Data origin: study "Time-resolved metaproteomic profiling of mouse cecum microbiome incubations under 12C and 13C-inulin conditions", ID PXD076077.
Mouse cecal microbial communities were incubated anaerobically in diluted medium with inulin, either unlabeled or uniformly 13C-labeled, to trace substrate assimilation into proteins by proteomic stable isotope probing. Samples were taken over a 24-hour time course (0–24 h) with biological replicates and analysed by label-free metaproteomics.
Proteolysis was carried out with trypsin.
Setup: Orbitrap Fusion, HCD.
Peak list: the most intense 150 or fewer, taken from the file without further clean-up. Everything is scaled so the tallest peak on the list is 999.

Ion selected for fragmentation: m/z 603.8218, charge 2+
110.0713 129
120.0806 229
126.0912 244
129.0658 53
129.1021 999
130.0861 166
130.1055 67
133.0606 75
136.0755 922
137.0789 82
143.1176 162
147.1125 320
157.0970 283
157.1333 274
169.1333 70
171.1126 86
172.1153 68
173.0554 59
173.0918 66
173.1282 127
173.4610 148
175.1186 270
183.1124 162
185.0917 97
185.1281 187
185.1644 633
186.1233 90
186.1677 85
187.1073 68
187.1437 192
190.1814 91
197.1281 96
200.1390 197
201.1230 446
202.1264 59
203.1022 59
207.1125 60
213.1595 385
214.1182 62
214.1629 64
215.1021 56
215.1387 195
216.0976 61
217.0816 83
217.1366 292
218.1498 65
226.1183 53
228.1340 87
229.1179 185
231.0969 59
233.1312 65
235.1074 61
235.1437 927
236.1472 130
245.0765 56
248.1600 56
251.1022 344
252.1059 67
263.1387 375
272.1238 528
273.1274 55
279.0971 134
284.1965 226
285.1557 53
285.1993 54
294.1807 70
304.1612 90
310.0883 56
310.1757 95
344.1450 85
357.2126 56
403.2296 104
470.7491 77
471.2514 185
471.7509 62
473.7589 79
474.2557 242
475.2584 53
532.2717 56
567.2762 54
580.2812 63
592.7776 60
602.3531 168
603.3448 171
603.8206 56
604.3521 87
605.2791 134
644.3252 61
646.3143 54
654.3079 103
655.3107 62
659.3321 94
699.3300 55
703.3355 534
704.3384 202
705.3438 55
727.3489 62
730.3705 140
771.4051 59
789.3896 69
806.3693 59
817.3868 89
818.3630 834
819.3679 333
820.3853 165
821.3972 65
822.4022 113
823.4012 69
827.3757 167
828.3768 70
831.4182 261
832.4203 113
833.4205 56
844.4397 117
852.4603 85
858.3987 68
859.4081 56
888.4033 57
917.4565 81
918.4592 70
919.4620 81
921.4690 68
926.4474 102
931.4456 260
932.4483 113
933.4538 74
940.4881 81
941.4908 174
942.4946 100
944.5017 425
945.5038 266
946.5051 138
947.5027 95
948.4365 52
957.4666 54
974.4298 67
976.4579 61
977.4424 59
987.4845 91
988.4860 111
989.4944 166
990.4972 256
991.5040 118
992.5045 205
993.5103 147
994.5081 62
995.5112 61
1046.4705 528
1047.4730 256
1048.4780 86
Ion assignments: 147.1125 (y1+) | 248.1600 (y2+) | 474.2557 (y4+) | 659.3321 (y6+) | 730.3705 (y7+) | 831.4182 (y8+) | 944.5017 (y9+) | 263.1387 (b2+) | 129.1021 (y1-H2O+) | 130.0861 (y1-NH3+) | 235.1437 (a2+) | 603.8206 (prec++) | 136.0755 (imm Y) | 130.1055 (y1-H2O+ M+1) | 137.0789 (imm Y M+1) | 236.1472 (a2+ M+1) | 475.2584 (y4+ M+1) | 832.4203 (y8+ M+1) | 833.4205 (y8+ M+2) | 945.5038 (y9+ M+1) | 946.5051 (y9+ M+2) | 947.5027 (y9+ M+3)
Call: YVLTANAPETK
Certainty: 0.99
Close rivals: -
Mods: none | Chemical formula: C54H87N13O18 | Monoisotopic mass: 1205.6292 Da | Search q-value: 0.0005 | Order not shown by the fragments: Y1-V2, N6-A7, P8-E9